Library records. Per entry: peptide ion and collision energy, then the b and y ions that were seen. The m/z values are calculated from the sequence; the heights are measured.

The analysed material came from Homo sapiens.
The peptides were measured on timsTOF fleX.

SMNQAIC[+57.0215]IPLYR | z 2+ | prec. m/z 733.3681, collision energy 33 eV
451.266 <42> y3
461.181 <83> b4
532.218 <100> b5
548.319 <35> y4
645.302 <44> b6
661.403 <26> y5
821.434 <77> y6
918.417 <43> b8
934.518 <69> y7
1133.614 <37> y9
1247.656 <46> y10

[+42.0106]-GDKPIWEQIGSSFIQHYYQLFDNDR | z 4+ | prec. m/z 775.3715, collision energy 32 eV
343.161 <8> b3
390.188 <47> y6++
404.189 <24> y3
434.714 <50> b7++
440.214 <3> b4
498.743 <31> b8++
519.216 <24> y4
535.749 <33> y8++
553.298 <26> b5
555.285 <26> b9++
583.796 <24> b10++
617.280 <54> y9++
627.312 <21> b11++
666.284 <34> y5
670.828 <15> b12++
685.810 <21> y10++
739.377 <34> b6
744.362 <3> b13++
749.839 <35> y11++
779.368 <32> y6
806.381 <29> y12++
868.420 <21> b7
879.915 <20> y13++
907.427 <29> y7
923.431 <30> y14++
933.463 <22> b16++
966.947 <27> y15++
995.458 <100> y16++
996.479 <27> b8
1052.000 <35> y17++
1070.490 <8> y8
1109.563 <25> b9
1116.029 <21> y18++
1160.555 <27> b19++
1166.584 <9> b10
1180.551 <16> y19++
1217.097 <21> b20++
1233.553 <15> y9
1487.717 <19> b13

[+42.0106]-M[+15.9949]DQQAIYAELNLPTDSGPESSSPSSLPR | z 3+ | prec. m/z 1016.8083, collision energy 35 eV
433.139 <72> b3
559.320 <46> y5
561.197 <53> b4
572.286 <56> y11++
600.796 <49> y12++
632.234 <34> b5
656.373 <59> y6
701.826 <77> y14++
743.405 <20> y7
745.319 <100> b6
800.876 <84> y16++
830.437 <64> y8
908.382 <66> b7
914.440 <88> y18++
917.469 <52> y9
970.982 <51> y19++
979.419 <39> b8
1071.021 <44> y21++
1108.462 <47> b9
1143.564 <59> y11
1152.553 <71> y22++
1221.546 <20> b10
1244.614 <56> y24++
1335.589 <40> b11
1448.673 <10> b12
1600.745 <42> y16

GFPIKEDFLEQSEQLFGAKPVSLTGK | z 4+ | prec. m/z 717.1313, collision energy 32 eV
305.182 <44> y3
415.234 <45> b4
467.737 <90> b8++
479.290 <66> y10++
524.279 <61> b9++
552.824 <67> y11++
609.366 <60> y12++
672.372 <37> b6
673.396 <40> y13++
696.346 <65> b12++
701.419 <47> y7
737.917 <49> y14++
781.433 <100> y15++
787.398 <17> b7
845.462 <42> y16++
900.551 <36> y9
909.983 <37> y17++
934.467 <37> b8
957.573 <13> y10
1047.551 <43> b9
1162.094 <46> y21++
1176.594 <27> b10
1181.110 <41> b21++
1217.725 <23> y12

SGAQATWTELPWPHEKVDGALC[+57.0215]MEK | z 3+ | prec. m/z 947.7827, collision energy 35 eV
344.156 <45> b4
407.196 <4> y3
415.194 <45> b5
516.241 <31> b6
567.227 <27> y4
575.783 <30> y10++
640.305 <32> y11++
680.311 <18> y5
702.321 <59> b7
751.348 <42> y6
757.361 <91> y13++
781.873 <21> b14++
803.368 <32> b8
808.369 <23> y7
850.400 <17> y14++
898.927 <100> y15++
910.442 <10> b16++
923.396 <30> y8
932.411 <26> b9
955.469 <66> y16++
959.976 <24> b17++
1017.489 <35> b18++
1019.990 <44> y17++
1022.465 <16> y9
1045.495 <58> b10
1070.514 <82> y18++
1081.519 <20> b20++
1138.061 <9> b21++
1142.548 <9> b11
1150.559 <12> y10
1163.553 <95> y19++
1214.077 <62> y20++
1218.076 <18> b22++
1249.596 <35> y21++
1279.602 <4> y11
1313.625 <27> y22++
1328.627 <15> b12
1348.118 <19> b24++
1416.661 <9> y12
1513.714 <23> y13

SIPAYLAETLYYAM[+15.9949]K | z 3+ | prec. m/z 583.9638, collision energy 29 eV
365.185 <57> y3
528.249 <76> y4
645.361 <44> b6
691.312 <56> y5
775.384 <100> y13++
804.396 <39> y6
905.444 <19> y7

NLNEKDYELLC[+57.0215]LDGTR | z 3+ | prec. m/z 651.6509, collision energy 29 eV
333.188 <13> y3
361.169 <12> y6++
417.711 <24> y7++
448.215 <17> y4
471.220 <9> b4
474.253 <11> y8++
503.727 <16> b8++
538.774 <11> y9++
560.269 <29> b9++
561.299 <41> y5
599.315 <7> b5
616.812 <12> b10++
620.306 <14> y10++
696.827 <12> b11++
714.342 <10> b6
721.330 <100> y6
806.388 <13> y13++
834.414 <19> y7
863.409 <27> y14++
877.405 <6> b7
919.951 <11> y15++
947.498 <16> y8
1006.448 <17> b8
1076.541 <2> y9
1119.532 <34> b9
1232.616 <6> b10
1392.646 <4> b11

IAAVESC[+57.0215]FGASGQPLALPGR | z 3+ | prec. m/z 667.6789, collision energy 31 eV
329.193 <90> y3
355.234 <32> b4
362.229 <85> y7++
442.277 <39> y4
513.314 <35> y5
571.309 <41> b6
626.398 <9> y6
723.451 <100> y7
731.339 <39> b7
851.510 <38> y8
873.436 <15> y17++
878.408 <12> b8
908.531 <25> y9
935.429 <14> b9
995.563 <44> y10
1006.466 <33> b10
1066.600 <38> y11
1093.498 <34> b11
1150.520 <23> b12
1278.578 <34> b13

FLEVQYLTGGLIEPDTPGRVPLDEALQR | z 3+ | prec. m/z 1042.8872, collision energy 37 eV
390.202 <66> b3
489.271 <59> b4
675.878 <37> y12++
832.442 <96> y15++
893.477 <33> b7
941.505 <33> y8
994.524 <60> b8
1174.134 <100> y22++
1255.666 <68> y23++
1256.160 <64> b23++
1319.695 <68> y24++

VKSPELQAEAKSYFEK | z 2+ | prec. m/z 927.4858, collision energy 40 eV
315.203 <100> b3
586.287 <69> y4
654.382 <44> b6
782.441 <55> b7
853.478 <46> b8
872.451 <22> y7
1072.531 <53> y9
1200.589 <31> y10

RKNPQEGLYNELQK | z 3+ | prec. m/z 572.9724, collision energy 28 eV
377.204 <100> b6++
397.706 <52> y6++
399.246 <37> b3
405.714 <45> b7++
454.248 <39> y7++
462.257 <38> b8++
517.298 <31> y4
543.788 <59> b9++
547.280 <64> y9++
600.810 <57> b10++
624.358 <56> b5
631.341 <24> y5
659.836 <46> y11++
665.331 <49> b11++
721.873 <63> b12++
753.400 <39> b6
785.902 <39> b13++
794.404 <64> y6
810.422 <7> b7
907.488 <14> y7
923.506 <34> b8
964.510 <15> y8
1093.552 <25> y9
1221.611 <14> y10

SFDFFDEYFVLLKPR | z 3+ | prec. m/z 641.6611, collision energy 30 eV
350.135 <59> b3
513.351 <52> y4
626.435 <66> y5
713.890 <65> y11++
725.503 <11> y6
787.424 <100> y12++
844.938 <63> y13++
918.472 <80> y14++

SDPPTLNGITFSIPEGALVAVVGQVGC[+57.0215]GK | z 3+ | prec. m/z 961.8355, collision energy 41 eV
421.186 <52> y4
520.255 <8> y5
611.304 <39> b6
629.353 <51> y13++
648.313 <71> y6
705.335 <100> y7
725.346 <40> b7
770.911 <77> y16++
804.403 <74> y8
827.453 <77> y17++
895.452 <51> b9
903.472 <60> y9
974.509 <47> y10
1073.577 <47> y11
1143.568 <28> b11
1186.661 <17> y12
1193.644 <44> y24++
1343.684 <8> b13

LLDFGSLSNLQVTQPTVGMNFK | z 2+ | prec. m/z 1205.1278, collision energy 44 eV
408.224 <17> y3
539.265 <4> y4
596.286 <27> y5
633.324 <35> b6
695.354 <21> y6
746.408 <37> b7
833.440 <34> b8
893.455 <100> y8
1021.514 <23> y9
1060.567 <15> b10
1122.561 <27> y10
1188.626 <15> b11
1221.630 <29> y11
1287.694 <5> b12
1349.688 <27> y12
1516.801 <24> b14
1663.847 <26> y15